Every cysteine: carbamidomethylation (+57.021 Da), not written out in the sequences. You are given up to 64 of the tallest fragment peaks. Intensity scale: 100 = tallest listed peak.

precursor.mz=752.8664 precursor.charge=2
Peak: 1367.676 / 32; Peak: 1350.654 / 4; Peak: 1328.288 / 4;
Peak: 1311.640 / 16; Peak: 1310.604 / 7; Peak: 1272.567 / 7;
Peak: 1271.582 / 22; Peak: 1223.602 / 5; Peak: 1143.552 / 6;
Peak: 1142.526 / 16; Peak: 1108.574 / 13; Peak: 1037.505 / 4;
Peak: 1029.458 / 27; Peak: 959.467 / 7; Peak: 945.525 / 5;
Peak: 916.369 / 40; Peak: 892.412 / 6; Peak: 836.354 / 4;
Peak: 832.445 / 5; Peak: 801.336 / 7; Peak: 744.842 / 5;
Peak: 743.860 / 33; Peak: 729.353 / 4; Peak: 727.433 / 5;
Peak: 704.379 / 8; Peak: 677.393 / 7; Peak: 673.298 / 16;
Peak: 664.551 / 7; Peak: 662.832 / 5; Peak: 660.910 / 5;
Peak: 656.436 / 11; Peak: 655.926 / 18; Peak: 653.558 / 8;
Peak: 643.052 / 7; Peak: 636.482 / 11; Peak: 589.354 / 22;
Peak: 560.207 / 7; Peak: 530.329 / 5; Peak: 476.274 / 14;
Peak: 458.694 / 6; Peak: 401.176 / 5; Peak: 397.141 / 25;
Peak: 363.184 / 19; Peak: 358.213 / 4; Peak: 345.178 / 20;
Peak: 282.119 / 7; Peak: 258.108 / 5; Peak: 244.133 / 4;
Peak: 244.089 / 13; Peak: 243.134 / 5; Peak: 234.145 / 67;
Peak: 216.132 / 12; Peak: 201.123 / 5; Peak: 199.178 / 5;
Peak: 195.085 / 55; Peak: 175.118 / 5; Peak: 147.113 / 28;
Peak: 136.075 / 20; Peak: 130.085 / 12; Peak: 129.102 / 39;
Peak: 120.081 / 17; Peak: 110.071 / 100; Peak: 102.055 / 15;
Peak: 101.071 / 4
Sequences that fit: {"HGSDYLQDLLESK": "very high, 99%"}
Modifications: none; Calculated monoisotopic mass: 1503.7205 Da; Error: -1.5 ppm; Intensity explained: 78%; Bond coverage: 12 of 12; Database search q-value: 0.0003; Protein match: Immunity protein YqcF (yqcF, P45941); Location: 167-179; Residues whose order the peaks leave open: none
Peak identities:
* 147.11 = y1
* 234.15 = y2
* 363.18 = y3
* 476.27 = y4
* 589.35 = y5
* 704.38 = y6
* 832.45 = y7
* 945.53 = y8
* 1108.57 = y9
* 1223.60 = y10
* 1367.68 = y12
* 195.09 = b2
* 282.12 = b3
* 397.14 = b4
* 560.21 = b5
* 673.30 = b6
* 801.34 = b7
* 401.18 = b7 2+
* 916.37 = b8
* 458.69 = b8 2+
* 1029.46 = b9
* 1142.53 = b10
* 1271.58 = b11
* 129.10 = y1-H2O
* 130.09 = y1-NH3
* 216.13 = y2-H2O
* 345.18 = y3-H2O
* 1350.65 = y12-NH3
* 743.86 = precursor-H2O 2+
* 243.13 = internal LE
* 244.09 = internal QD
* 101.07 = imm. Q
* 102.06 = imm. E
* 110.07 = imm. H
* 136.08 = imm. Y

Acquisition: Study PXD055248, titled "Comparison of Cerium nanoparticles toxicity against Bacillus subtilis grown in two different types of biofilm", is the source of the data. The sample material stems from Bacillus subtilis. The study compares the proteome of Bacillus subtilis grown in two biofilm modes, pellicle biofilm and swarming, and the bacterial response to cerium oxide and SiO2 nanoparticles at high and low concentrations in each mode. Shotgun proteomics was used to find differences linked to growth mode, such as sporulation, and to nanoparticle exposure, such as iron homeostasis. Recorded for this sample: strain: NCIB3610. The protease used was trypsin. Measurements were performed with Q Exactive as the instrument.